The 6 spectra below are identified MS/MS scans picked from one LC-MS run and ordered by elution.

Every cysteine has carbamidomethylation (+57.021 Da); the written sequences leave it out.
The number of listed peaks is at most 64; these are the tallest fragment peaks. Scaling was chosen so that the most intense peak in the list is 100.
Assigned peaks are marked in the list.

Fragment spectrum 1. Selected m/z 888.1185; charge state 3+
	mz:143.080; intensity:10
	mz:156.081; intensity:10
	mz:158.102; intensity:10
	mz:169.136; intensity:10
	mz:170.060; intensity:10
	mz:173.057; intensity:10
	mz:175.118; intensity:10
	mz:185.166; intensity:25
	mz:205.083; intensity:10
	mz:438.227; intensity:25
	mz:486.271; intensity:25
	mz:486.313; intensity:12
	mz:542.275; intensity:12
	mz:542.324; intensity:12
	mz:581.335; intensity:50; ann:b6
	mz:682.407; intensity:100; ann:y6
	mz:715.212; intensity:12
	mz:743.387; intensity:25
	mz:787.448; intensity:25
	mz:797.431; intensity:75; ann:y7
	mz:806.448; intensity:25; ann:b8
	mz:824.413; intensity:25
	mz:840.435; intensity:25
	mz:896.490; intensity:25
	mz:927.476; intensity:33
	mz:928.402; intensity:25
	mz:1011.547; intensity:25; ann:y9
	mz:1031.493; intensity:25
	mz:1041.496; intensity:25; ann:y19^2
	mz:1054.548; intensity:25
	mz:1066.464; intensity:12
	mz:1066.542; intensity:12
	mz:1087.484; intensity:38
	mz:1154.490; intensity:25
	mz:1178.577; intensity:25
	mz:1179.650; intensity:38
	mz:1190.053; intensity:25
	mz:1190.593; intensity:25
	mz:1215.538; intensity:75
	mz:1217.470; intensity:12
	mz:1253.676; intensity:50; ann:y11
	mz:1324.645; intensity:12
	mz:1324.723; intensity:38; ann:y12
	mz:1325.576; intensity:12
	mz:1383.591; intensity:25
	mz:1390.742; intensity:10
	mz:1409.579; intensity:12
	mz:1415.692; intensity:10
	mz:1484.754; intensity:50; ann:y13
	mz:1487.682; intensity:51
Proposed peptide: GQAKPVPQSDGICAELDVDPVPELK
Assignment confidence: 0.90
Chemical formula: C115H188N30O40S; Share of listed intensity explained: 34%; Bonds covered: 8 of 24; Measured neutral mass: 2661.334 Da

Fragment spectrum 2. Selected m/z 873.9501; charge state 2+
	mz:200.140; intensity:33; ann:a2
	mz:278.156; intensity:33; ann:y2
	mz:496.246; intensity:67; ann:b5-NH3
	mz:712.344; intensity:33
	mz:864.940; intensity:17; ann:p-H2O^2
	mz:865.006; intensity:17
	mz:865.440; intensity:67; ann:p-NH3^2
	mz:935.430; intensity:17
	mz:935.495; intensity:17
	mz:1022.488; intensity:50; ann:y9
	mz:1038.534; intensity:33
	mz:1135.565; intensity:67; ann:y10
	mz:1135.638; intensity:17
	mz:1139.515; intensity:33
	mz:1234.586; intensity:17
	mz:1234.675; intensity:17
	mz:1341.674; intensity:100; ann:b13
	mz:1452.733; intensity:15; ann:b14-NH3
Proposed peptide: QVGLDVISDEAITQMK
Assignment confidence: 0.90
Chemical formula: C74H127N19O27S; Share of listed intensity explained: 69%; Bonds covered: 4 of 15; Measured neutral mass: 1745.886 Da

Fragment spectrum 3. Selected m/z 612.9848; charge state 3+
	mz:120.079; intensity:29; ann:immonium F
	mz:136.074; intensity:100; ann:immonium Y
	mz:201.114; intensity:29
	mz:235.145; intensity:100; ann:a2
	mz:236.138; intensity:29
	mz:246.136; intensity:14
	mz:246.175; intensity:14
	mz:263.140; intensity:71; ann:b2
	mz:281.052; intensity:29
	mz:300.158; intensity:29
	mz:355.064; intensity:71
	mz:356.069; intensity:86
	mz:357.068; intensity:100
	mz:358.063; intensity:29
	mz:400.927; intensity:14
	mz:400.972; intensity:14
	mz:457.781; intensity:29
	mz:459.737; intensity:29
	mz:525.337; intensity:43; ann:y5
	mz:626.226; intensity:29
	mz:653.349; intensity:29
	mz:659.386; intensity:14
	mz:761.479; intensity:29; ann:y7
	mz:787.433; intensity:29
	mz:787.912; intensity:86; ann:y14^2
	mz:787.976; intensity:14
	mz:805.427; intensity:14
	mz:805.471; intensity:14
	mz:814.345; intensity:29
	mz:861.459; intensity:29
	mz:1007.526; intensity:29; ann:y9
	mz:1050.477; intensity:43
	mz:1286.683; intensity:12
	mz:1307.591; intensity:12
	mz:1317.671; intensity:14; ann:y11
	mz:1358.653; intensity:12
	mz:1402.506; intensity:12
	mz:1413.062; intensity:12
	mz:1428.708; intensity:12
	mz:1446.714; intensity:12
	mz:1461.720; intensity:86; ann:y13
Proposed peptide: YVLGSYFMDVHPPLAK
Assignment confidence: 0.90
Chemical formula: C88H129N19O22S; Share of listed intensity explained: 41%; Bonds covered: 6 of 15; Measured neutral mass: 1835.933 Da

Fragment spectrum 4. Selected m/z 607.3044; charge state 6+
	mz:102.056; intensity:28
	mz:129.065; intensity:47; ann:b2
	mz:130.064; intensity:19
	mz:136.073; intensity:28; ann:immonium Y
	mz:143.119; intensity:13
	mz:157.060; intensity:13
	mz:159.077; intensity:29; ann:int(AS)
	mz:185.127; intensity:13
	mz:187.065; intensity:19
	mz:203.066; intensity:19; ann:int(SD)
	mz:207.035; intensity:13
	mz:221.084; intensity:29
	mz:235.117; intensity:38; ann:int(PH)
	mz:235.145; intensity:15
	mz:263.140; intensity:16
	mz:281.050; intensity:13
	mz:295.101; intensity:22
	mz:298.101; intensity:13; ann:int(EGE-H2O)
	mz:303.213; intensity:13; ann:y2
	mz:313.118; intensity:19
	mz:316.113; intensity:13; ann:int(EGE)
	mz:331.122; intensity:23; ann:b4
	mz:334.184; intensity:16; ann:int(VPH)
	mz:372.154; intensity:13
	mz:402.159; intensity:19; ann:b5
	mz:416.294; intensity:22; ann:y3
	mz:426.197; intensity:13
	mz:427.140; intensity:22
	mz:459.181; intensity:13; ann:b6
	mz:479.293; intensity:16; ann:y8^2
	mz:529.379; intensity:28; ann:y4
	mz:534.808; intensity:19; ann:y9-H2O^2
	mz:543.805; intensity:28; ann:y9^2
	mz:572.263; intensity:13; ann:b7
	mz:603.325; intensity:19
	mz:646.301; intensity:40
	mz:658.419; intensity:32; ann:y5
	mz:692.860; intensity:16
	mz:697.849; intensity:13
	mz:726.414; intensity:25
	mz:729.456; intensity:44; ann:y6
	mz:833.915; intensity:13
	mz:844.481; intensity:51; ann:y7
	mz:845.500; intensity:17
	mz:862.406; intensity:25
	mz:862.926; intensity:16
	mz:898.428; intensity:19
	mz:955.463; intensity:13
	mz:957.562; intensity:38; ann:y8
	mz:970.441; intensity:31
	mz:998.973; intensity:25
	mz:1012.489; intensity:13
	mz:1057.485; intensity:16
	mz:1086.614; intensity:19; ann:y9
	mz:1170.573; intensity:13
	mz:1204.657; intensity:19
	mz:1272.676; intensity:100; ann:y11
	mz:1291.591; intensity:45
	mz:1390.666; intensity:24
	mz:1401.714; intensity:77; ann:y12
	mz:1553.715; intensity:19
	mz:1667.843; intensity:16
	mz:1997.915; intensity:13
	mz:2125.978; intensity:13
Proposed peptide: GASDAGLYVPHSPNRFPGWDIEGEELDAELLRK
Assignment confidence: 0.90
Chemical formula: C162H244N44O52; Share of listed intensity explained: 51%; Bonds covered: 15 of 32; Measured neutral mass: 3637.783 Da

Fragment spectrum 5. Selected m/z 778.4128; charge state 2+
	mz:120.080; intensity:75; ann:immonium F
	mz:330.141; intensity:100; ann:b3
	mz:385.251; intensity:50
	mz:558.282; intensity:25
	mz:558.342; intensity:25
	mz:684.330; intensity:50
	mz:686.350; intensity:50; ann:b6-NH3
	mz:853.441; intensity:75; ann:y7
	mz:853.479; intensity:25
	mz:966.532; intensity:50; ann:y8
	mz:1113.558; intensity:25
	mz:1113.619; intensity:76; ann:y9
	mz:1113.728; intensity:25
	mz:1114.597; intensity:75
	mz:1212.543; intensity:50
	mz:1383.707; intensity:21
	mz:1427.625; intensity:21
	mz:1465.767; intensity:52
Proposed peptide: TNNLFIGLEYLMK
Assignment confidence: 0.90
Chemical formula: C72H114N16O20S; Share of listed intensity explained: 49%; Bonds covered: 4 of 12; Measured neutral mass: 1554.811 Da

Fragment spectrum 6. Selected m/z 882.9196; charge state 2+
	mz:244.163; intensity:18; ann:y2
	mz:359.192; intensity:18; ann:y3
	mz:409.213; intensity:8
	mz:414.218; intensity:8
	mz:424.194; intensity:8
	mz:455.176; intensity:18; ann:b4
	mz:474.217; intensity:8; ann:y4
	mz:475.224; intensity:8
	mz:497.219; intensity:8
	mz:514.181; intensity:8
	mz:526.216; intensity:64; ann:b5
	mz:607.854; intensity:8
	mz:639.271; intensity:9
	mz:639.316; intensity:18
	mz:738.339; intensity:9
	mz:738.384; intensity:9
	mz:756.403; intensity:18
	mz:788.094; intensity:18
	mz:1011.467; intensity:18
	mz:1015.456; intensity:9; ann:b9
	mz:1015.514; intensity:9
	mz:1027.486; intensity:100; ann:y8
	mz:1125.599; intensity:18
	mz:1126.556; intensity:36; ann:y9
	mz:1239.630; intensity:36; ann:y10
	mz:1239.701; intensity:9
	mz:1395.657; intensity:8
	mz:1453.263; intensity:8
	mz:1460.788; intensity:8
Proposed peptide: (-17.03)-QDVEALVNYIYDDPK
Assignment confidence: 0.99
Chemical formula: C80H117N17O28; Share of listed intensity explained: 59%; Bonds covered: 8 of 14; Measured neutral mass: 1763.825 Da

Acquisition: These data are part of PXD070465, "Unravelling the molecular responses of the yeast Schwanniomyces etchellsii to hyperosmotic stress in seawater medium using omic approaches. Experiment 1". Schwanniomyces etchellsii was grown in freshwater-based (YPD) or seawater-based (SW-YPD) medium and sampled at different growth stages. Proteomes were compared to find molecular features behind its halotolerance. The sample: organism: Schwanniomyces etchellsii; strain: CECT 11406; material: yeast cells. Digestion protease: trypsin. Measured on TripleTOF 6600+.